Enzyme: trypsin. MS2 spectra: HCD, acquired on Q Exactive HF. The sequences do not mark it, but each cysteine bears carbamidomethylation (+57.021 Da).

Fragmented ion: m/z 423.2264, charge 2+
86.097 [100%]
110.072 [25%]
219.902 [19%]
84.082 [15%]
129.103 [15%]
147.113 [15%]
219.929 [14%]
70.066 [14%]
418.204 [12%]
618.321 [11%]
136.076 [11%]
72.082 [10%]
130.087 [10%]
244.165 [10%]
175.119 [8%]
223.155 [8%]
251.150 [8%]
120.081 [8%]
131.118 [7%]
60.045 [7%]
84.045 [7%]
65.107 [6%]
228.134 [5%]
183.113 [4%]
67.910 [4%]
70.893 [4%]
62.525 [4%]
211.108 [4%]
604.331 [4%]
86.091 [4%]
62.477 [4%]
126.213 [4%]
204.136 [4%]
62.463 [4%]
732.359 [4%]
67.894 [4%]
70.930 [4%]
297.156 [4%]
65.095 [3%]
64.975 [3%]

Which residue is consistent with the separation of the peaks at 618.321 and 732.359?
The gap is 114.038, which matches asparagine (N), residue mass 114.043.

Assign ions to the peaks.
{"175.119": "y1 +R", "418.204": "y4 +GEG", "618.321": "y6 +SI", "732.359": "y7 +N", "228.134": "b2 +IN", "211.108": "b2-NH3", "297.156": "b3-H2O", "60.045": "imm. S", "84.045": "imm. E-H2O", "86.097": "imm. L/I"}

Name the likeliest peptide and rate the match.
INSIGEGR
Probability: 95%
Alternative assignments: none in contention

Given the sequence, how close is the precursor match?
That is an error of -2.4 ppm, since the calculated m/z is 423.2274.